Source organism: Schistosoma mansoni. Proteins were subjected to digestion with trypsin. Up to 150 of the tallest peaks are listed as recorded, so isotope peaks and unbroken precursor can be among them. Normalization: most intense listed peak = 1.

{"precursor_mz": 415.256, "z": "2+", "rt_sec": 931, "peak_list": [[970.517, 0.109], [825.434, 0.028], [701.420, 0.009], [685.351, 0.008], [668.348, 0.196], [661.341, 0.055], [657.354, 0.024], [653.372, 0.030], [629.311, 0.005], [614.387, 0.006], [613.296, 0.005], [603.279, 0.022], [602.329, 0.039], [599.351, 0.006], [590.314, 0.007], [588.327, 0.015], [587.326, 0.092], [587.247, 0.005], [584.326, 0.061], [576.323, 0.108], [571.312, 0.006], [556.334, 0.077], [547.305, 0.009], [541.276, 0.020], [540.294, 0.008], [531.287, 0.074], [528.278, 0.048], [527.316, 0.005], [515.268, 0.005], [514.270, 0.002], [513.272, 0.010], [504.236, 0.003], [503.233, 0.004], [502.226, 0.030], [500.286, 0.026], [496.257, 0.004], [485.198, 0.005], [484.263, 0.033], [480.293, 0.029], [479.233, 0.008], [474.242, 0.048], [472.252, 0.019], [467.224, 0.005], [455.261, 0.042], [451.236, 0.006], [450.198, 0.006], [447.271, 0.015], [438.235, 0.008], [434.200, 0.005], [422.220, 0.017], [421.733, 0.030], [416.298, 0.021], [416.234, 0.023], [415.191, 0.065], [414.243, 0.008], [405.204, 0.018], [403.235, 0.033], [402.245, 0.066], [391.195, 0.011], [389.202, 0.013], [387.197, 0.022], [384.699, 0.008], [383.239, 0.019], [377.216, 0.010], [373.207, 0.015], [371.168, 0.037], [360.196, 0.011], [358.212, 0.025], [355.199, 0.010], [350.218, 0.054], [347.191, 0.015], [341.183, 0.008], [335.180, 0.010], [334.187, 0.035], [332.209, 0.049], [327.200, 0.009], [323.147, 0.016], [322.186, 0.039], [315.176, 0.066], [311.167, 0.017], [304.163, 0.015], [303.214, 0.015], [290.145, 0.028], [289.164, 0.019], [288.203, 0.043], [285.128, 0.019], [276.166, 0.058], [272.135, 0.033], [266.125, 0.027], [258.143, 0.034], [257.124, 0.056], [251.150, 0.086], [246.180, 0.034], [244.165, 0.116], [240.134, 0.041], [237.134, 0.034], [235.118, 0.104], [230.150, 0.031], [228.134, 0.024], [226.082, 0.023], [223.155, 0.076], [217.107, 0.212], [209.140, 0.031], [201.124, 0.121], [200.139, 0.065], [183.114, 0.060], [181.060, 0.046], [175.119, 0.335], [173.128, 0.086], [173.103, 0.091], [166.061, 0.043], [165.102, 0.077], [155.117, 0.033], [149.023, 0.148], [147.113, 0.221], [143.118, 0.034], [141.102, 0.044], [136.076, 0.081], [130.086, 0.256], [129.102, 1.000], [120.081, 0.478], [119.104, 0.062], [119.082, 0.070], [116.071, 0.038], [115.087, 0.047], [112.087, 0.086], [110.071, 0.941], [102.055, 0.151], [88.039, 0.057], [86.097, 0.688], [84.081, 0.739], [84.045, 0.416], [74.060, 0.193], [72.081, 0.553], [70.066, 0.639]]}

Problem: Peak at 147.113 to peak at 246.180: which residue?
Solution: Spacing 99.067 -> valine (V), residue mass 99.068.

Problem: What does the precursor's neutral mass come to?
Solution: 828.497 Da, from (m/z − 1.00728) × 2.

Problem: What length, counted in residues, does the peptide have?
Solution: Number of residues: 7.

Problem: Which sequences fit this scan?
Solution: HLVPHVK (very likely)

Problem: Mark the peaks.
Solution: Imm-P at 70.066 | Imm-V at 72.081 | Imm-K-NH3 at 84.081 | Imm-L/I at 86.097 | Imm-H at 110.071 | y1-H2O+ at 129.102 | y1-NH3+ at 130.086 | y1+ at 147.113 | a2+ at 223.155 | y2+ at 246.180 | b2+ at 251.150 | b3-H2O+ at 332.209 | int VPH at 334.187 | b3+ at 350.218 | y3+ at 383.239 | b4+ at 447.271 | y4+ at 480.293 | a5+ at 556.334 | b5+ at 584.326

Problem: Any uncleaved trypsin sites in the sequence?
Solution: None present.